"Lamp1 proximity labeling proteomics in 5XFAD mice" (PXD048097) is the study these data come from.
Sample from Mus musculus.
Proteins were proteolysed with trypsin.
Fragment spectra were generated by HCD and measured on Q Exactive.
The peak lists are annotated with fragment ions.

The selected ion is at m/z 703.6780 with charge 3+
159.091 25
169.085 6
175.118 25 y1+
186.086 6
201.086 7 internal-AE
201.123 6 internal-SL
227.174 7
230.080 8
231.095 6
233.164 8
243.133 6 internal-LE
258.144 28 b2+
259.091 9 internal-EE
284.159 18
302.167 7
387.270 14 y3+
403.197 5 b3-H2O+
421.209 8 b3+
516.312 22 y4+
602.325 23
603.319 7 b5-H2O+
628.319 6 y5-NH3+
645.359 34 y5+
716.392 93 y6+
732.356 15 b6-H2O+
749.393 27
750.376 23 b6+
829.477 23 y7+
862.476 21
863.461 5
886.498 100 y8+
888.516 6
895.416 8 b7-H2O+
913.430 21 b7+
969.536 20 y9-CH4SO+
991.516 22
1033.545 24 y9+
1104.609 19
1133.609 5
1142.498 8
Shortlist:
#1 TK[Formyl]YSLEYYM[Oxidation]GLAEELVR, likely
#2 [Formyl]-TKYSLEYYM[Oxidation]GLAEELVR, long shot
Precursor neutral mass: 2108.012 Da